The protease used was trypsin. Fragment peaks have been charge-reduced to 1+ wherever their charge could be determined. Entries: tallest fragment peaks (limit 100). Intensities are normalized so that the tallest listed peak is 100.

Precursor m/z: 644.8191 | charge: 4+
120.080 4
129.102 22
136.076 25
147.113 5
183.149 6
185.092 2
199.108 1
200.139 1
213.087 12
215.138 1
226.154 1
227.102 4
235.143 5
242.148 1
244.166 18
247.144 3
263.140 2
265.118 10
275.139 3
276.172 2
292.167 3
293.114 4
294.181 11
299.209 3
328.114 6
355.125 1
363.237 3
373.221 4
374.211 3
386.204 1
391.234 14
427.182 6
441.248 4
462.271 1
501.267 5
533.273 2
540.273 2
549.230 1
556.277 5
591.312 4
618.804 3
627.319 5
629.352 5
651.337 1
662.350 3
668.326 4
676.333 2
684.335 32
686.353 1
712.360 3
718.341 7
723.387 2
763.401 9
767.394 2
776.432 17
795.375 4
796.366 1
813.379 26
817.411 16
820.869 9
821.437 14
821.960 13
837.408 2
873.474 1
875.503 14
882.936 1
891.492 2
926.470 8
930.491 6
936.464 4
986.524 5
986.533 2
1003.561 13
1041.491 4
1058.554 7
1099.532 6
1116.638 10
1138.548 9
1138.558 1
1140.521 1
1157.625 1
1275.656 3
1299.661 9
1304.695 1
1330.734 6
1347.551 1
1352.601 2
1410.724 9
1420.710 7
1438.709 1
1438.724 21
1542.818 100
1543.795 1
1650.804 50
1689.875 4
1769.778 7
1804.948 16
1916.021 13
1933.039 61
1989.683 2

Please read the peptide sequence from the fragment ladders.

Precursor m/z 644.8191 at 4+ works out to 2575.247 Da neutral mass.

Beginning at water plus a proton (19.018), read the y ions from the C-terminus:
y1 147.113: +128.095 = K
y2 294.181: +147.068 = F
y3 441.248: +147.067 = F
y4 556.277: +115.029 = D
y5 627.319: +71.042 = A
y6 684.335: +57.016 = G
y7 813.379: +129.044 = E
y8 926.470: +113.091 = L/I
y9 1041.491: +115.021 = D
y10 1138.548: +97.057 = P
From: last y ion; to: whole peptide (MH+); difference: 1437.71 = a gap of unknown composition

Take a proton (1.007) as the start and read the b series from the N-terminus:
b2 200.139: +199.132 = a gap that may be A + K (this step gives no order)
b3 299.209: +99.070 = V
b4 462.271: +163.062 = Y
b5 591.312: +129.041 = E
b6 662.350: +71.038 = A
b7 763.401: +101.051 = T
b8 891.492: +128.091 = K
b ion 1275.656: +384.164 = a gap of unknown composition
b ion 1438.724: +163.068 = Y
b ion 1650.804: +212.080 = a gap that may be D + P (this step gives no order)

Together the steps give {199.132}VYEATK{384.164}YPDLEGADFFK, with each open stretch written as its mass. Mass does not tell L from I, so L stands for either.

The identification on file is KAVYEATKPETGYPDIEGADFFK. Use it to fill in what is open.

The gap of 199.132 is KA, calculated 199.132.
The gap of 384.164 is PETG, calculated 384.164.
Whole peptide: calculated 2575.248 Da, measured 2575.247.

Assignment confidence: 99%
Explained peaks:
120.080  imm. F
129.102  y1-H2O
136.076  imm. Y
147.113  y1
200.139  b2
276.172  y2-H2O
294.181  y2
299.209  b3
441.248  y3
462.271  b4
556.277  y4
591.312  b5
627.319  y5
662.350  b6
684.335  y6
763.401  b7
795.375  y7-H2O
813.379  y7
873.474  b8-H2O
891.492  b8
926.470  y8
1041.491  y9
1138.548  y10
1275.656  b12
1410.724  a13
1420.710  b13-H2O
1438.724  b13
1650.804  b15